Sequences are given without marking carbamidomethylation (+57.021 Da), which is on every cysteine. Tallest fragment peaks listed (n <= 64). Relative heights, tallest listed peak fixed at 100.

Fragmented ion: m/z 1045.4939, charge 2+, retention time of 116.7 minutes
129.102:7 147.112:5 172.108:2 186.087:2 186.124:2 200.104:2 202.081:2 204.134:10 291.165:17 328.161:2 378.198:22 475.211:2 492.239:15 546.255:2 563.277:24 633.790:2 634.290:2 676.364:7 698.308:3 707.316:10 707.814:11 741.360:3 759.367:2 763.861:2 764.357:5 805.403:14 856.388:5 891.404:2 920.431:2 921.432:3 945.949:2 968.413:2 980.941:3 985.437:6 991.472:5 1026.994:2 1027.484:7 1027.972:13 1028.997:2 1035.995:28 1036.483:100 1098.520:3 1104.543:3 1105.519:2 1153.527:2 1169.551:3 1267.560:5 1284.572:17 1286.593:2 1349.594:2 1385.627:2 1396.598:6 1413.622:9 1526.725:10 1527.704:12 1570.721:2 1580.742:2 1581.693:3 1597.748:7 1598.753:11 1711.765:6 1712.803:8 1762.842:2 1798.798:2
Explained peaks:
147.11  y1
204.13  y2
291.17  y3
378.20  y4
492.24  y5
563.28  y6
676.36  y7
805.40  y8
920.43  y9
991.47  y10
1104.54  y11
200.10  b2
328.16  b3
741.36  b6
856.39  b7
985.44  b8
1098.52  b9
1169.55  b10
1284.57  b11
1413.62  b12
707.32  b12++
1526.73  b13
763.86  b13++
1597.75  b14
1711.77  b15
1798.80  b16
129.10  y1-H2O
186.12  y2-H2O
475.21  y5-NH3
546.26  y6-NH3
968.41  b8-NH3
1267.56  b11-NH3
633.79  b11-H2O++
634.29  b11-NH3++
1396.60  b12-NH3
698.31  b12-H2O++
1580.74  b14-NH3
891.40  b16-NH3++
172.11  a2
1385.63  a12
1036.00  precursor-H2O++
1036.48  precursor-NH3++
186.09  AN internal
202.08  NS internal
707.81  b12++ isotope
764.36  b13++ isotope
921.43  y9 isotope
1598.75  b14 isotope
Best hit: QAQQERDELADEIANSSGK with an M+1 precursor - 90%
Mods: none | Chemical formula: C83H137N27O36

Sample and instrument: Sampled organism(s): Homo sapiens. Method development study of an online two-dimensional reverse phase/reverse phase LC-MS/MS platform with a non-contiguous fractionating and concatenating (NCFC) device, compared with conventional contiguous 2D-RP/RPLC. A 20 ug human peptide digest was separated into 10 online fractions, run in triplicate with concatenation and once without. The sample: fraction: 03. Proteins were subjected to digestion with trypsin. Acquired with HCD fragmentation.